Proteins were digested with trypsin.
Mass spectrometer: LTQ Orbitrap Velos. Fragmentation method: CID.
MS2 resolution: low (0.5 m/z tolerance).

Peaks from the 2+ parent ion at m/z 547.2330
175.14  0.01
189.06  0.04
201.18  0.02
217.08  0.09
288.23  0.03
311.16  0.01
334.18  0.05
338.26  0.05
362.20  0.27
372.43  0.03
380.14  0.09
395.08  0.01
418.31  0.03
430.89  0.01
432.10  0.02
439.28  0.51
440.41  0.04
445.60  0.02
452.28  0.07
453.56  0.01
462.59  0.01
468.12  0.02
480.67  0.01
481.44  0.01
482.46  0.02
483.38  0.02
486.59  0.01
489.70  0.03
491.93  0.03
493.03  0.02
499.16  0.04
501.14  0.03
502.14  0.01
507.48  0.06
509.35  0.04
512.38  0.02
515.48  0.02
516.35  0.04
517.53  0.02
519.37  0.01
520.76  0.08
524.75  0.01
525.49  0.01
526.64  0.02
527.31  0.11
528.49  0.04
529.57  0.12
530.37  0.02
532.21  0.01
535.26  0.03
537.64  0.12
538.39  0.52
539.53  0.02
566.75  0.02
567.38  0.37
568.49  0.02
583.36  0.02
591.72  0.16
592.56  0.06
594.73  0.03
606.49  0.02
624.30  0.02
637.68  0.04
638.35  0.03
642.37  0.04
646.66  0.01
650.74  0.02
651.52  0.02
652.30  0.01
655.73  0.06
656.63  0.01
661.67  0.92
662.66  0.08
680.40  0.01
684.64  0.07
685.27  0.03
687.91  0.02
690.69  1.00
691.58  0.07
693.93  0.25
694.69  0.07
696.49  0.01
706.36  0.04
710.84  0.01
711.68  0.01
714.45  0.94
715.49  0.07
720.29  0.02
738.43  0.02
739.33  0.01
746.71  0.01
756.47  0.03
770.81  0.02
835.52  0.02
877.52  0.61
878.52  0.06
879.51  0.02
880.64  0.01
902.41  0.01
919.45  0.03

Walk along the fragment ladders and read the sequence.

The precursor, m/z 547.2330 with charge state 2+, has neutral mass 1092.451 Da.

y ladder, starting at 19.018 for water plus a proton, read from the C-terminus:
y2 338.26: +319.24 = tentatively R + Y, order unknown
y3 452.28: +114.02 = N
y4 567.38: +115.10 = D
y5 714.45: +147.07 = F
y6 877.52: +163.07 = Y
Last y ion to MH+: 215.94 = tentatively C + L/I, or D + T, or E + S, order unknown

b ions in order from the N-terminus, measured from a proton (1.007):
b2 217.08: +216.07 = tentatively C + L/I, or D + T, or E + S, order unknown
b3 380.14: +163.06 = Y
b4 527.31: +147.17 = F
b5 642.37: +115.06 = D
b6 756.47: +114.10 = N
b7 919.45: +162.98 = Y
Gap between the last b ion and the whole peptide (MH+, less water): 156.00 = R

That gives [gap 216.07]YFDNYR; these steps do not settle the rest.

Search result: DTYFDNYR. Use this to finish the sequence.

216.07 Da is DT, whose residues add up to 216.075.
Its calculated mass is 1092.451 Da, and the precursor gives 1092.451.

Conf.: 99%
Ion assignments:
- 217.08: b2
- 338.26: y2
- 362.20: b3-H2O
- 380.14: b3
- 439.28: y6^2
- 452.28: y3
- 509.35: b4-H2O
- 527.31: b4
- 528.49: b4 13C
- 538.39: precursor-H2O^2
- 567.38: y4
- 568.49: y4 13C
- 642.37: b5
- 714.45: y5
- 715.49: y5 13C
- 738.43: b6-H2O
- 756.47: b6
- 877.52: y6
- 878.52: y6 13C
- 919.45: b7